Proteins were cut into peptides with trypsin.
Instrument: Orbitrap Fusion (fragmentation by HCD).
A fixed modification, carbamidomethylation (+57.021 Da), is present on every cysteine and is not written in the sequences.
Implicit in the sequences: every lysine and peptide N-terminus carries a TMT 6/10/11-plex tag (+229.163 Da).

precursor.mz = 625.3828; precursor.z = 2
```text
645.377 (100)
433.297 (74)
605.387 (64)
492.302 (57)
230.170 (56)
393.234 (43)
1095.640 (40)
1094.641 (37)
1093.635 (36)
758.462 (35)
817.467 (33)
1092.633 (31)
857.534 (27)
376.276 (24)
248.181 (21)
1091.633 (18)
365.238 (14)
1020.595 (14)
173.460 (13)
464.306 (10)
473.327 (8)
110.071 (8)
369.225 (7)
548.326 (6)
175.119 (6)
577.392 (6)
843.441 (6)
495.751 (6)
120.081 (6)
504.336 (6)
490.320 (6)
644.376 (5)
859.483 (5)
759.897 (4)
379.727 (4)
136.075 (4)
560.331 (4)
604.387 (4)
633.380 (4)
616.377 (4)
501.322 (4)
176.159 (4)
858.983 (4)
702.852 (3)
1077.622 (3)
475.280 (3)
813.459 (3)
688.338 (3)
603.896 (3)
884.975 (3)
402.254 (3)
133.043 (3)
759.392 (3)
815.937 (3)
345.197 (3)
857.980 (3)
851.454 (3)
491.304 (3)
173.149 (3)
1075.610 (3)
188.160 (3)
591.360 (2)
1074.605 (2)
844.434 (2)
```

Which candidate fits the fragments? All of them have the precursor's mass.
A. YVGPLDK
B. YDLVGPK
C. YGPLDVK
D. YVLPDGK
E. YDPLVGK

Candidate D. Count the b and y ions that match: 8 for A, 4 for B, 3 for C, 10 for D and 5 for E.

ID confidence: high
Matched peaks: immonium Y 136.08; tag ion 230.17; a1 365.24; y1 376.28; b1 393.23; y2 433.30; a2 464.31; b2 492.30; y3 548.33; a3 577.39; b3 605.39; p-18^2+ 616.38; y4 645.38; y5 758.46; b5 817.47; y6 857.53